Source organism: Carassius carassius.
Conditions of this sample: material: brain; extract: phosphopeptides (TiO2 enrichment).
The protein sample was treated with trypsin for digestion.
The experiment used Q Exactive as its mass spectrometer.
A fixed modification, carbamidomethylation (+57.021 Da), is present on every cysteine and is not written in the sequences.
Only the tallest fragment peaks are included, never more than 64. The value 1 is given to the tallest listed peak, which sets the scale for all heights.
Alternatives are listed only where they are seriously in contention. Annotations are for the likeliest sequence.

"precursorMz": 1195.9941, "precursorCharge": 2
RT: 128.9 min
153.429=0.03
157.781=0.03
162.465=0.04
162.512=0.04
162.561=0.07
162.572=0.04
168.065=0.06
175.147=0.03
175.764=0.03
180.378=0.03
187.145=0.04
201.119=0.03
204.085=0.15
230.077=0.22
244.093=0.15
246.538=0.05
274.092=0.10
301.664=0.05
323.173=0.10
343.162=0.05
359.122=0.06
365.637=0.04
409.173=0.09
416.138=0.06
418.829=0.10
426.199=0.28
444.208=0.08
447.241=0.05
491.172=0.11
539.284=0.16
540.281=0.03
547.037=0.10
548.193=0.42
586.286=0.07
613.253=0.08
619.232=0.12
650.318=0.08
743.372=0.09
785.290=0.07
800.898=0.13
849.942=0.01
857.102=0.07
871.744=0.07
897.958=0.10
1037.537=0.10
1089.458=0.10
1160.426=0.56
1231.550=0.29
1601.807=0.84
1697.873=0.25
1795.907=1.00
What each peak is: 230.077 = b2, 244.093 = y2-H2O, 343.162 = b3, 359.122 = y4-NH3, 426.199 = b4-H2O, 444.208 = b4, 491.172 = y5, 539.284 = b5-H2O, 548.193 = y6, 619.232 = y7, 743.372 = b6, 1160.426 = y12, 1231.550 = b11
Sequence: DNLTLWTSDNAPDEAEAGDGGEN (0.90)
PTMs: none; Calculated mass: 2389.9782 Da; Precursor mass error: -1.9 ppm; Explained intensity: 37%; Bond coverage: 8 of 22; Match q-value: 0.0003; Neutral mass: 2389.974 Da